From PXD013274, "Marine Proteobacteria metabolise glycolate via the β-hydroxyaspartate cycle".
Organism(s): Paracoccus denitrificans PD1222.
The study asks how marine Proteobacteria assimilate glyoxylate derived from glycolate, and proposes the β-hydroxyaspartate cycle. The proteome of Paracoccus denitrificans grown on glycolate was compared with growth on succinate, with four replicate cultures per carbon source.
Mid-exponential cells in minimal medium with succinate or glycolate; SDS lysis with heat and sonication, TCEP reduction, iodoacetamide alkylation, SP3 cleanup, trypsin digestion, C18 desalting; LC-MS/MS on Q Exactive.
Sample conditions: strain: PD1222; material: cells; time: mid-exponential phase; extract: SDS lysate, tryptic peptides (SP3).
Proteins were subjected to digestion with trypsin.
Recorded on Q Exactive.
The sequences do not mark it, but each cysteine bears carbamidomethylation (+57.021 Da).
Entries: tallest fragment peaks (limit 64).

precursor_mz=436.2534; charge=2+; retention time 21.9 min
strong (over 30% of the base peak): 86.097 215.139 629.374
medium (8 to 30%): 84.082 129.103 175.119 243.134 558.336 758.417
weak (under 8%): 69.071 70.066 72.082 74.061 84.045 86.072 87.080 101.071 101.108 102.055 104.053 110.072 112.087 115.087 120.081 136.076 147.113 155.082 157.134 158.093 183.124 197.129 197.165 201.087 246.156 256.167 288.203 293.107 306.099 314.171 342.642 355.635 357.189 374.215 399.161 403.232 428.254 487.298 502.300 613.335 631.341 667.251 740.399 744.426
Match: IEAAIQAR, secure, 99%
Formula: C37H66N12O12; Calculated monoisotopic mass: 870.4923 Da; Precursor error: -0.1 ppm; Source protein: ParB/Sulfiredoxin domain-containing protein (Pden_3840, A1B8R2); Location: 424-431; Protein's organism: Paracoccus denitrificans; Neutral mass: 870.492 Da; Order not shown by the fragments: none
Peaks accounted for: 175.119 is y1 +R | 246.156 is y2 +A | 374.215 is y3 +Q | 487.298 is y4 +I | 558.336 is y5 +A | 629.374 is y6 +A | 758.417 is y7 +E | 243.134 is b2 +IE | 314.171 is b3 +A | 158.093 is y1-NH3 | 357.189 is y3-NH3 | 740.399 is y7-H2O | 215.139 is a2 | 201.087 is internal EA | 256.167 is internal AAI | 84.045 is immonium E-H2O | 86.097 is immonium L/I | 101.071 is immonium Q | 102.055 is immonium E | 112.087 is immonium R-NH3
Likely also present: KLEVIDR (2+, m/z 436.76): 403.232 is y3 | 502.300 is y4 | 631.341 is y5 | 744.426 is y6